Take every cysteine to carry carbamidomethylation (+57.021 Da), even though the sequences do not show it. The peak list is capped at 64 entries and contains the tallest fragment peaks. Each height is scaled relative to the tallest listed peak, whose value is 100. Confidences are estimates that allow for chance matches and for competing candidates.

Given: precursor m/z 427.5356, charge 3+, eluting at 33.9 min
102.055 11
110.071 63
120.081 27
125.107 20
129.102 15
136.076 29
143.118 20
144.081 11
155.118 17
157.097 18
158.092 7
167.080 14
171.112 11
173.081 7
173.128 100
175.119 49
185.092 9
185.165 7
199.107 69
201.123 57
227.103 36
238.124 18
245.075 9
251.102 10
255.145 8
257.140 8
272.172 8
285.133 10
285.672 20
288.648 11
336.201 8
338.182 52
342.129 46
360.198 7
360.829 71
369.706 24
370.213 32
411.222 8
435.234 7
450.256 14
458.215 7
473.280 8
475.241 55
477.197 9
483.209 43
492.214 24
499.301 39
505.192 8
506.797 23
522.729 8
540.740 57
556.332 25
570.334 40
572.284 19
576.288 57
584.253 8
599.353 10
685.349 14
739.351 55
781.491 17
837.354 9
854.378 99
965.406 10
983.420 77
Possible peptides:
1) LSPEDYTHYR (prob. 99%)
Molecular formula: C57H81N15O19 | Precursor error: +1.3 ppm | Explained intensity: 70% | Bonds covered: 9 of 9 | Protein match: Bacterial EndoU nuclease domain-containing protein (RAM_47430, A0A9R0UF80) | Protein's organism: Amycolatopsis mediterranei | Order taken from the database: none
Fragment annotation: 175.12 [y1], 338.18 [y2], 475.24 [y3], 238.12 [y3^2], 576.29 [y4], 288.65 [y4^2], 739.35 [y5], 854.38 [y6], 983.42 [y7], 492.21 [y7^2], 540.74 [y8^2], 360.83 [y8^3], 584.25 [y9^2], 201.12 [b2], 158.09 [y1-17], 458.22 [y3-17], 837.35 [y6-17], 965.41 [y7-18], 483.21 [y7-18^2], 173.13 [a2], 157.10 [int(SP-28)], 167.08 [int(SP-18)], 185.09 [int(SP)], 199.11 [int(PE-28)], 227.10 [int(PE)], 245.08 [int(ED)], 342.13 [int(PED)], 505.19 [int(PEDY)], 102.06 [imm. E], 110.07 [imm. H], 136.08 [imm. Y]

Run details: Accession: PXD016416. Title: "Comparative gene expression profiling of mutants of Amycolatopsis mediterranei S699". Origin (species): Amycolatopsis mediterranei S699. Proteome profiling compares wild type Amycolatopsis mediterranei S699 with the mutant DCO#34, which produces 24-desmethylrifamycin B, at 42 h and 96 h of growth to study how rifamycin and its analog are made. A strain that does not produce the analog serves as negative control. Protein cleavage by trypsin. Data acquired on Q Exactive.